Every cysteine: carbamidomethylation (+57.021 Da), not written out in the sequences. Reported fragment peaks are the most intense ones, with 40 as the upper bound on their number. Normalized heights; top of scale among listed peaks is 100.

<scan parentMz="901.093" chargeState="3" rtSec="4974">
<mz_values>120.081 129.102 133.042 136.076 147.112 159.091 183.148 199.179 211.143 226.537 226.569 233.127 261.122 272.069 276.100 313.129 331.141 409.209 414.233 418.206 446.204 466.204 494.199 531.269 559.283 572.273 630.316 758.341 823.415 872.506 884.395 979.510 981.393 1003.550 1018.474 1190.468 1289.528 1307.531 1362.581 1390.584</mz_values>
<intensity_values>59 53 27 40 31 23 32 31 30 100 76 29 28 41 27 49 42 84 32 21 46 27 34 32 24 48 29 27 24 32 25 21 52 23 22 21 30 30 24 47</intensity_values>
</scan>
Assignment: TTYDPNHEYSVPYMMGATGLIVNK (tentative, 60%) / none of these (tentative, 40%)
Neutral mass: 2700.257 Da
Annotated peaks: 147.11 is y1, 872.51 is y9, 1003.55 is y10, 1307.53 is b11, 129.10 is y1-H2O, 559.28 is y11-NH3(2+), 1190.47 is b10-H2O, 1289.53 is b11-H2O, 136.08 is Imm-Y

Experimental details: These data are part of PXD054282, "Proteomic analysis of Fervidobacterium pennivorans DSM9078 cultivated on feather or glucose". Organism(s): Fervidobacterium pennivorans DSM 9078. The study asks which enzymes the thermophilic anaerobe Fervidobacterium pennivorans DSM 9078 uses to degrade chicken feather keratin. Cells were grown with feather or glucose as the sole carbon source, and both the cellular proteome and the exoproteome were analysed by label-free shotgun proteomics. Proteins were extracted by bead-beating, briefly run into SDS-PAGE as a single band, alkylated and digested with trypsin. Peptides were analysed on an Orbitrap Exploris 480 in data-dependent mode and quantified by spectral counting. Experimental condition: strain: DSM 9078; genome: CP003260. Proteins were digested with trypsin. Which instrument? Orbitrap Exploris 480.